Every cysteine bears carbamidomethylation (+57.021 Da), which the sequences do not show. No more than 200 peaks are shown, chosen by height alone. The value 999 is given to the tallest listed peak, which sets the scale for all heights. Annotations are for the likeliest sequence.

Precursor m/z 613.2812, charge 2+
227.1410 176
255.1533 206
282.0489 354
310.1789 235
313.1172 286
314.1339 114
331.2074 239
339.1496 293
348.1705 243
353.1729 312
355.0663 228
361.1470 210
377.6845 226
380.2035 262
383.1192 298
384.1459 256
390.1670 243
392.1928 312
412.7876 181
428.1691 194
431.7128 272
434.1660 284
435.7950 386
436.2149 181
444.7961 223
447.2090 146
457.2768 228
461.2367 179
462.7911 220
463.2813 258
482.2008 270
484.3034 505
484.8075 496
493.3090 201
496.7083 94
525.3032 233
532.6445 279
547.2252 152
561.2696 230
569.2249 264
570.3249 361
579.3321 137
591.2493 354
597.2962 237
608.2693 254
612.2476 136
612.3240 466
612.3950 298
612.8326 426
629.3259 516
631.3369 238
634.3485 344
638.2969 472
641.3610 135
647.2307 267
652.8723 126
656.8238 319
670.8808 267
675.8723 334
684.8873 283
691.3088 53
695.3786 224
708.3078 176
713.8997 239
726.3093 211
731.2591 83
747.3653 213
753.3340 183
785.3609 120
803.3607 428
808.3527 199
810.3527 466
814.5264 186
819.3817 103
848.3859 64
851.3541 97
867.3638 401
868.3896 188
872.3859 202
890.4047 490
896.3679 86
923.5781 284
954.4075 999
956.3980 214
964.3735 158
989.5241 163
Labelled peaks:
y3 392.1928
y5 638.2969
y6 753.3340
y7 810.3527
y8 867.3638
y9-64 890.4047
y9 954.4075
First choice: SALSGGDM[Oxidation]VNMK
Certainty: 70%
Could also be: SALSGGDMVNM[Oxidation]K 20%
Localization is not certain.
Observed mass: 1224.548 Da

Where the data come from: The sample derives from Arabidopsis thaliana. Recorded for this sample: extract: IgG bead affinity purification, in-gel tryptic digest. Enzymatic digestion was performed using trypsin. Measurements were performed with maXis as the instrument.